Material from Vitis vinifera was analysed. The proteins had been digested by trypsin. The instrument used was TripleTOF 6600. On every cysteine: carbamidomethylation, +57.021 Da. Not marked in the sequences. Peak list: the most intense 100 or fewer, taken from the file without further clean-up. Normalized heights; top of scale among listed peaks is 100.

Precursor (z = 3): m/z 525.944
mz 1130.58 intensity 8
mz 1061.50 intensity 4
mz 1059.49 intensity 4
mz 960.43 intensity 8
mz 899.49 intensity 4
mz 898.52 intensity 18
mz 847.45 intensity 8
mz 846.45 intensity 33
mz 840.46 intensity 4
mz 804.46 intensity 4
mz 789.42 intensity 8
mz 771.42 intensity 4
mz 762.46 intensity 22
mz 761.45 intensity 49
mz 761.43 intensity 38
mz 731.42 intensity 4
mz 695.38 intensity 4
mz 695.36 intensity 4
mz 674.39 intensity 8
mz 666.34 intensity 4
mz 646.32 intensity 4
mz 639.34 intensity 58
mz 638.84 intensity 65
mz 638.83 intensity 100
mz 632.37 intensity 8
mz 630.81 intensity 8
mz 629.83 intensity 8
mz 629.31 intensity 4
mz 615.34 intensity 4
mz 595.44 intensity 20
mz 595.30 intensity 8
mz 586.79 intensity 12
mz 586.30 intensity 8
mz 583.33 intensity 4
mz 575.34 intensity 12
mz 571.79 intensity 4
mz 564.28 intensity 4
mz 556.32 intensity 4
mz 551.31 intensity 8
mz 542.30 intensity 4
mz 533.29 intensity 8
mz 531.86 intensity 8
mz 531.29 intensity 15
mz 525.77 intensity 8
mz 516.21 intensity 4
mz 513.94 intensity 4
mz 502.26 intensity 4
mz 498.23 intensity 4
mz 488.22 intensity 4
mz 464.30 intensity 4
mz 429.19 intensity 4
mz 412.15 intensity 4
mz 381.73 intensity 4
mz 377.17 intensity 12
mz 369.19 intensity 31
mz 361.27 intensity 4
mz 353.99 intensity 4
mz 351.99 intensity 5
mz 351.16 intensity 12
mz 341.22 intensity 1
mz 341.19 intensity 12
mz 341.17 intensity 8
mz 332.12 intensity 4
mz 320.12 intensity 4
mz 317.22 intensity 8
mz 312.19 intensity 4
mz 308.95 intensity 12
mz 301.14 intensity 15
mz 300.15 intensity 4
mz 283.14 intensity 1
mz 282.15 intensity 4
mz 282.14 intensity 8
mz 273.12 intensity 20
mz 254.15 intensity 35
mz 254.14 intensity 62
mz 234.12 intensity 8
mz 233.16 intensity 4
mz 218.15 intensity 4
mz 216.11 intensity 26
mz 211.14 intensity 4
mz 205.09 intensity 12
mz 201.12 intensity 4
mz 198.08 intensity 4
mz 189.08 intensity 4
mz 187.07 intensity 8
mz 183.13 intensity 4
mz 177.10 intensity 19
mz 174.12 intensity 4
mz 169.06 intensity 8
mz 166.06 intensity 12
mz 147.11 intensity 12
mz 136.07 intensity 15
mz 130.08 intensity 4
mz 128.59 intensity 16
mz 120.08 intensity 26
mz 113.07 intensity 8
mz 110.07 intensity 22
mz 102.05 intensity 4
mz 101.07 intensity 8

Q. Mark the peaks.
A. y1 +K = 147.11 | y2 +A = 218.15 | y3 +V = 317.22 | y4 +F = 464.30 | y5 +S = 551.31 | y7 +PI = 761.45 | y8 +H = 898.52 | y9 2+ +Y = 531.29 | y10 2+ +Q = 595.30 | y11 2+ +S = 638.84 | y12 2+ +I = 695.38 | b2 +EG = 187.07 | b3 +I = 300.15 | y2-NH3 = 201.12 | y5-H2O = 533.29 | y10-H2O 2+ = 586.30 | y10-NH3 2+ = 586.79 | y11-H2O 2+ = 629.83 | b2-H2O = 169.06 | b3-H2O = 282.14 | b5-NH3 = 498.23 | a1 = 102.05 | internal-QYH = 429.19 | immonium Q = 101.07 | immonium H = 110.07 | immonium F = 120.08 | immonium Y = 136.07 | b3-H2O M+1 = 283.14 | y11 2+ M+1 = 639.34 | y7 M+1 = 762.46

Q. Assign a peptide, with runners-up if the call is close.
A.
1. EGISQYHPISFVAK (high, 99%)

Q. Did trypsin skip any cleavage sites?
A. Missed cleavages: none.